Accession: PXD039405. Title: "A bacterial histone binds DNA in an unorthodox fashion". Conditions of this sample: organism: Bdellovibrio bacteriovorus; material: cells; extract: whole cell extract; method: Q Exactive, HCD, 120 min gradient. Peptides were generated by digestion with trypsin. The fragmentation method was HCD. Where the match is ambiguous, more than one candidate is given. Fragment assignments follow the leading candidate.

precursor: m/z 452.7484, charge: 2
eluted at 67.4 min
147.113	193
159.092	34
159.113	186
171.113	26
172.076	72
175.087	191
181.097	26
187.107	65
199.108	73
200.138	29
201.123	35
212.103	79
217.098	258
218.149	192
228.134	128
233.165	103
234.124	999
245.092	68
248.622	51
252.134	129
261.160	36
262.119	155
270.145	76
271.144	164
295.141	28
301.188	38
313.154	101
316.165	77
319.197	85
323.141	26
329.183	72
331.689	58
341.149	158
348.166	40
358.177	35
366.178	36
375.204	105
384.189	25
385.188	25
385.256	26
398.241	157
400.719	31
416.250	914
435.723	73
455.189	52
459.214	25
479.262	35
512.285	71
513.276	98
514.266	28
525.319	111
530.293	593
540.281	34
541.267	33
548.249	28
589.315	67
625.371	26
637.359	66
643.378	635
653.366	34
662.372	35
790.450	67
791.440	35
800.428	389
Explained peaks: {"y1": 147.113, "PT-CO internal": 171.113, "PT-H2O internal": 181.097, "PT internal": 199.108, "y2-H2O": 200.138, "y2-NH3": 201.123, "NP internal": 212.103, "y2": 218.149, "LN internal": 228.134, "FL-CO internal": 233.165, "a2": 234.124, "b2-NH3": 245.092, "PTA-H2O internal": 252.134, "FL internal": 261.160, "b2": 262.119, "PTA internal": 270.145, "y3-H2O": 301.188, "y3": 319.197, "b3-NH3": 358.177, "b3": 375.204, "NPTA internal": 384.189, "y4-H2O": 398.241, "y4": 416.250, "y5-H2O": 512.285, "y5": 530.293, "y6-H2O": 625.371, "y6": 643.378, "y7": 790.450}
Rank 1: NFLNPTAK (0.99)
Precursor error: +0.9 ppm | Intensity explained: 64% | Backbone bonds with an ion: 7 of 7 | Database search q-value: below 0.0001 | Species: Bdellovibrio bacteriovorus | Measured neutral mass: 903.482 Da